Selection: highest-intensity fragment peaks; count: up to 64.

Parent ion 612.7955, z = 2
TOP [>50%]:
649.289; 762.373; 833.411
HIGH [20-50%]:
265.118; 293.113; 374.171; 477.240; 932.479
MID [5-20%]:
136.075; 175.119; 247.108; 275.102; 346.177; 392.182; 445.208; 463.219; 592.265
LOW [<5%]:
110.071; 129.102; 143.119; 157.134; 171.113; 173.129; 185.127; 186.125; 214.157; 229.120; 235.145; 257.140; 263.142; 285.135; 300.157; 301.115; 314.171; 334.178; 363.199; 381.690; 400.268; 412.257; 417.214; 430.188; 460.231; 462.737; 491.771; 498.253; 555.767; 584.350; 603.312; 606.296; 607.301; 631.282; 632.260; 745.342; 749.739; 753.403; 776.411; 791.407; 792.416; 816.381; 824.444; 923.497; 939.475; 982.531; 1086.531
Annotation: 175.119 [y1 +R], 363.199 [y3 +ST], 477.240 [y4 +N], 592.265 [y5 +D], 649.289 [y6 +G], 762.373 [y7 +L], 381.690 [y7++], 833.411 [y8 +A], 417.214 [y8++], 932.479 [y9 +V], 293.113 [b2 +EY], 392.182 [b3 +V], 463.219 [b4 +A], 631.282 [y6-H2O], 632.260 [y6-NH3], 745.342 [y7-NH3], 816.381 [y8-NH3], 275.102 [b2-H2O], 374.171 [b3-H2O], 445.208 [b4-H2O], 265.118 [a2], 143.119 [internal-VA-CO], 157.134 [internal-AL-CO], 171.113 [internal-VA], 185.127 [internal-AL], 334.178 [internal-YVA], 136.075 [Imm-Y]
Candidate peptides:
  EYVALGDNSTR, near certain, 99%
Modifications: none | Elemental formula: C51H81N15O20 | Calculated monoisotopic mass: 1223.5782 Da | Precursor error: -1.5 ppm | Bond coverage: 8 of 10 | Source protein: Signal peptidase I (Amuc_1465, B2UL14) | Position in protein: 385-395 | Protein's organism: Akkermansia muciniphila

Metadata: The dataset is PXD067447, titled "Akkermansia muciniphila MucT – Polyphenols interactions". Derived from Akkermansia muciniphila ATCC BAA-835. Sample details: strain: MucT (ATCC BAA-835); material: cells; medium: basal medium; treatment: vehicle control; time: 12 h. Cleaved with trypsin. For these measurements the instrument was Orbitrap Exploris 480 and fragmentation was done by HCD.